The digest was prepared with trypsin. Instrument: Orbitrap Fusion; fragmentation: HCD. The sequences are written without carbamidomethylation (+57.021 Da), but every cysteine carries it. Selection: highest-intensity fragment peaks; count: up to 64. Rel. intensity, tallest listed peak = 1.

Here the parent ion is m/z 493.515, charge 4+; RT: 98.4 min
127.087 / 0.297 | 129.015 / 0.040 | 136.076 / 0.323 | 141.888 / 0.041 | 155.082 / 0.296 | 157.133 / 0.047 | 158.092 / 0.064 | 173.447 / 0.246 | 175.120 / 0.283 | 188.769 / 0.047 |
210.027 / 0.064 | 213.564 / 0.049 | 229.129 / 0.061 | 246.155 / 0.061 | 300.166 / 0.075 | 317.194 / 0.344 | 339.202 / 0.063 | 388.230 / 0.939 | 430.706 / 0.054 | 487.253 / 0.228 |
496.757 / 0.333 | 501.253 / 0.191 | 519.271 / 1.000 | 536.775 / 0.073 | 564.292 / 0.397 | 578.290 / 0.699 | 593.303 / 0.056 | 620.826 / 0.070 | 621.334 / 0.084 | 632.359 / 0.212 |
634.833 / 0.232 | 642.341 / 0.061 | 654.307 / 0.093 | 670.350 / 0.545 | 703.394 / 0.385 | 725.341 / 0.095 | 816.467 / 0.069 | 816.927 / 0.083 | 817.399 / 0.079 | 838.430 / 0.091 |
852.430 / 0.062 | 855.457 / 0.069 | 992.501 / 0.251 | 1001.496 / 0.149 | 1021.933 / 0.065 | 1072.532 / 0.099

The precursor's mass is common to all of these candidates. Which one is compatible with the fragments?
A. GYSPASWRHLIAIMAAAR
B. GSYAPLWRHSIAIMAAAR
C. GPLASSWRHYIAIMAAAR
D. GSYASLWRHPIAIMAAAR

Pick C, GPLASSWRHYIAIMAAAR.

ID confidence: 0.99
Ions assigned: 175.120 = y1, 246.155 = y2, 317.194 = y3, 388.230 = y4, 519.271 = y5, 632.359 = y6, 703.394 = y7, 816.467 = y8, 816.927 = y14++, 155.082 = b2, 339.202 = b4, 855.457 = b8, 992.501 = b9, 496.757 = b9++, 578.290 = b10++, 634.833 = b11++, 670.350 = b12++, 158.092 = y1-NH3, 229.129 = y2-NH3, 300.166 = y3-NH3, 838.430 = b8-NH3, 127.087 = a2, 136.076 = Y immonium